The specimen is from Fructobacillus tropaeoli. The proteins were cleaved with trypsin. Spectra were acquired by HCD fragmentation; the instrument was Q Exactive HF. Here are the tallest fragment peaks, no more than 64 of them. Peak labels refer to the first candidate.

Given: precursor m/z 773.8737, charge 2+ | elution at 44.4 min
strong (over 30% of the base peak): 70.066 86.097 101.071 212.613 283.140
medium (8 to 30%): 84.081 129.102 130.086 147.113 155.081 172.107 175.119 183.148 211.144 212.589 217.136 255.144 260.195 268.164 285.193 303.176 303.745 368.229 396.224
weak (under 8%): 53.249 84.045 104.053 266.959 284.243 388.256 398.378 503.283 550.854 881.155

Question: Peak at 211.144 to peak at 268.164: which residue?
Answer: A difference of 57.020 is observed; it matches glycine (G), residue mass 57.021.

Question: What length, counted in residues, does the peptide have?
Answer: 14 amino acid residues.

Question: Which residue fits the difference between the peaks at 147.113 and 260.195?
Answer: The observed gap, 113.082, agrees with the residue mass of leucine or isoleucine (L/I), 113.084.

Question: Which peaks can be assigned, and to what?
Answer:
ion	m/z
y1+ +K	147.11
y2+ +L	260.20
y3+ +Q	388.26
y4+ +D	503.28
b2+ +IP	211.14
b3+ +G	268.16
b4+ +Q	396.22
y1-H2O+	129.10
y1-NH3+	130.09
a2+	183.15
a4+	368.23
int PGQ	283.14
imm(P)	70.07
imm(Q-NH3)	84.05
imm(K-NH3)	84.08
imm(L/I)	86.10
imm(Q)	101.07

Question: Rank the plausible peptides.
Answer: IPGQPADYSDDQLK
Estimated probability: 0.99
Next best: none